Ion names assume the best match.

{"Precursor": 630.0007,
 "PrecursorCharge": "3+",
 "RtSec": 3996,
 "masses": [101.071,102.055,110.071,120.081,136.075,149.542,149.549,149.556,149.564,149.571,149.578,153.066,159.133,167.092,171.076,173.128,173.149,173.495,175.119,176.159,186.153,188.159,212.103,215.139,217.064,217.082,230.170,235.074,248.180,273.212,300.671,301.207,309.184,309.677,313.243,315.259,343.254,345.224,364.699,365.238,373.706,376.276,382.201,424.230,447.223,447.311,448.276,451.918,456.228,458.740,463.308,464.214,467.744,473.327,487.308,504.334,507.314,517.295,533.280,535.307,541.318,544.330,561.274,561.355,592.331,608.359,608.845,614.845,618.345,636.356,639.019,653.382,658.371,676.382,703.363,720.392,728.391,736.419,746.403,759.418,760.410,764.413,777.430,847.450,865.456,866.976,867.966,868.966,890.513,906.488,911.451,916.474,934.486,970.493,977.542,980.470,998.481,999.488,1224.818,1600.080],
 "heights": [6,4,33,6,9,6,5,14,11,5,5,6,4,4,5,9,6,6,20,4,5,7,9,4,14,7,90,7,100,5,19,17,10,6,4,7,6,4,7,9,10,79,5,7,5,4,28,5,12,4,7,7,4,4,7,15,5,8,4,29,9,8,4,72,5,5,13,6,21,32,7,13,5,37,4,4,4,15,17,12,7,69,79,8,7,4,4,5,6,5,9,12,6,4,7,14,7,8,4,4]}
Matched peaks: 376.276 y1, 504.334 y2, 561.355 y3, 676.382 y4, 777.430 y5, 890.513 y6, 977.542 y7, 301.207 b1, 448.276 b2, 535.307 b3, 636.356 b4, 764.413 b5, 911.451 b6, 998.481 b7, 487.308 y2-NH3, 544.330 y3-NH3, 658.371 y4-H2O, 759.418 y5-H2O, 760.410 y5-NH3, 517.295 b3-H2O, 618.345 b4-H2O, 746.403 b5-H2O, 847.450 b6-CH4SO, 934.486 b7-CH4SO, 980.470 b7-H2O, 273.212 a1, 507.314 a3, 608.359 a4, 736.419 a5, 215.139 int IT, 217.064 int M[+15.9949]S-H2O, 217.082 int TD, 235.074 int M[+15.9949]S, 464.214 int FSTQ, 101.071 Q immonium, 120.081 F immonium, 230.170 intact tag, 999.488 b7 M+1
Best hit: [+229.1629]-AFSTQM[+15.9949]SITDGQK[+229.1629]
Assignment confidence: secure, 99%
Molecular formula: C75[13C]8H136N18[15N]2O27S; Monoisotopic mass: 1886.9814 Da; Precursor mass error: -0.6 ppm; Share of listed intensity explained: 59%; Residues the ladder does not order: none

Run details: This sample is of Sus scrofa domesticus origin. Myocardial proteins were digested with trypsin on 30K filters and labelled with TMT10plex. Peptides were separated on a 50 cm C18 nano-column with a 300 min gradient and analysed on an Orbitrap Fusion by DDA with HCD fragmentation. Sample details: strain: Large White; material: myocardial tissue. Protease used: trypsin. The spectra come from Orbitrap Fusion, and fragmentation was by HCD.